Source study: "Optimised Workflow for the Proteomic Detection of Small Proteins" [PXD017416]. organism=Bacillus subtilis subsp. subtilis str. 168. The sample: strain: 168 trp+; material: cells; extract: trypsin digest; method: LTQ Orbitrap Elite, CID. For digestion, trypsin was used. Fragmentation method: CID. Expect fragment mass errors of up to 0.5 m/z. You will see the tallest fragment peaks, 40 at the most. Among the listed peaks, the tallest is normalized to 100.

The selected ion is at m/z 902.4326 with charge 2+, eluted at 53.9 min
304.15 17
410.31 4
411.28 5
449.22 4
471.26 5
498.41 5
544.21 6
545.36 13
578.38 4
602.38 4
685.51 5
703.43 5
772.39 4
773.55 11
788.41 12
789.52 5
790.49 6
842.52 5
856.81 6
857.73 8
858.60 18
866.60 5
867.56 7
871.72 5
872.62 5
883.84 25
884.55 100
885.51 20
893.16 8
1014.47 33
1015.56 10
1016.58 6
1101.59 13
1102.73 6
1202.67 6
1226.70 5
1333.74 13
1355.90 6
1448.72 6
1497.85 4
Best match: KAGVDMTSPEPIEAAC[Carbamidomethyl]K
Match probability: 99%
Error: -2.0 ppm | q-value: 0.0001 | Taxon: Bacillus subtilis | Neutral mass: 1802.851 Da
Peak labels:
449.22 → y4+
471.26 → b5+
578.38 → y5+
602.38 → b6+
685.51 → b7-H2O+
703.43 → b7+
772.39 → b8-H2O+
773.55 → b8-NH3+
788.41 → y7+
789.52 → y7+ 13C
790.49 → b8+
1014.47 → y9+
1015.56 → y9+ 13C
1016.58 → b10+
1101.59 → y10+
1102.73 → y10+ 13C
1202.67 → y11+
1226.70 → b12+
1333.74 → y12+
1355.90 → b13+
1448.72 → y13+
1497.85 → b15+